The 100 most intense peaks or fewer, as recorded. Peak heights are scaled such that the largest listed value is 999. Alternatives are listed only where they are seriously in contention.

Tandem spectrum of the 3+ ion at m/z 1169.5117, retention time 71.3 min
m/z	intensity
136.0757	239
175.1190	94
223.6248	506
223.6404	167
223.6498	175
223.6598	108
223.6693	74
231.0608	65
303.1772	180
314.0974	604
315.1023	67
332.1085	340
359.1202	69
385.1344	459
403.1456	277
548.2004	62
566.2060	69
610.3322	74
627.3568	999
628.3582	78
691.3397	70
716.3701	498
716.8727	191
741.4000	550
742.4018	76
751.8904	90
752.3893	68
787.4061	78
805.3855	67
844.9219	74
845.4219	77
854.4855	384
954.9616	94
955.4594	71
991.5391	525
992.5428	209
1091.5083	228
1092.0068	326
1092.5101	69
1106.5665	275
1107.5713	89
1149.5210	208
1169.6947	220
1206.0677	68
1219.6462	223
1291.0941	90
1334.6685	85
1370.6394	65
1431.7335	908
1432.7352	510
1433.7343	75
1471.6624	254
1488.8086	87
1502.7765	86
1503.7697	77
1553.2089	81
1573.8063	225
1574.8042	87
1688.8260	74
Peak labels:
136.0757: imm Y
175.1190: y1
231.0608: b2
303.1772: y2
314.0974: b3-H2O
315.1023: b3-H2O isotope
332.1085: b3
385.1344: b4-H2O
403.1456: b4
548.2004: b5-H2O
566.2060: b5
610.3322: y10^2
627.3568: y5
628.3582: y5 isotope
691.3397: int. PDIDHL
716.3701: y12^2
716.8727: y12^2 isotope
741.4000: y6
742.4018: y6 isotope
751.8904: y13^2
752.3893: y13^2 isotope
787.4061: y14^2
844.9219: y15^2
845.4219: y15^2 isotope
854.4855: y7
954.9616: y17^2
955.4594: y17^2 isotope
991.5391: y8
992.5428: y8 isotope
1091.5083: y20^2
1092.0068: y20^2 isotope
1092.5101: y20^2 2nd isotope
1106.5665: y9
1107.5713: y9 isotope
1219.6462: y10
1291.0941: y24^2
1334.6685: y11
1431.7335: y12
1432.7352: y12 isotope
1433.7343: y12 2nd isotope
1502.7765: y13
1503.7697: y13 isotope
1573.8063: y14
1574.8042: y14 isotope
1688.8260: y15
Shortlist:
- DDTAYSDGTGNLDSGEGYDAAPDIDHLNPQVQR | 99%
PTMs: none
Monoisotopic mass: 3505.5142 Da
Error: -0.3 ppm
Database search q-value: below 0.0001

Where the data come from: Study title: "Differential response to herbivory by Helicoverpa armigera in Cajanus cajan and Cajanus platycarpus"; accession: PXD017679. Sample from Cajanus cajan. The sample: material: leaf. Proteins were cut into peptides with trypsin. The mass spectrometer was Q Exactive HF.